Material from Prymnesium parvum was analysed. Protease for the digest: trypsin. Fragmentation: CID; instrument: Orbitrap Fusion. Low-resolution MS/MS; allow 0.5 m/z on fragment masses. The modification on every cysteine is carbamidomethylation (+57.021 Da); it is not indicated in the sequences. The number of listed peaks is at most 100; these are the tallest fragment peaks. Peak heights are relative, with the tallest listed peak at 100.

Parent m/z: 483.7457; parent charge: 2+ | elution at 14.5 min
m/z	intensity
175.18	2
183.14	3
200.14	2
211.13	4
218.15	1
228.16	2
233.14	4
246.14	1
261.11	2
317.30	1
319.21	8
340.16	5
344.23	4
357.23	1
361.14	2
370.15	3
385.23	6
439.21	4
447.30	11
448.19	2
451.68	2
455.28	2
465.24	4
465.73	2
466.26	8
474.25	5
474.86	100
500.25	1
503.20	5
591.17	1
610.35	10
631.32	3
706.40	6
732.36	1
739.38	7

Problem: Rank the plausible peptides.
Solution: QVEYQTAK
Match probability: 0.99

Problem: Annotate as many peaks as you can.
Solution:
211.13	b2-NH3
218.15	y2
228.16	b2
319.21	y3
340.16	b3-NH3
357.23	b3
370.15	y6²⁺
447.30	y4
448.19	y4 13C
474.86	parent-H2O²⁺
503.20	b4-NH3
610.35	y5
631.32	b5-NH3
739.38	y6

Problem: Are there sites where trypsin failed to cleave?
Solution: Count: 0.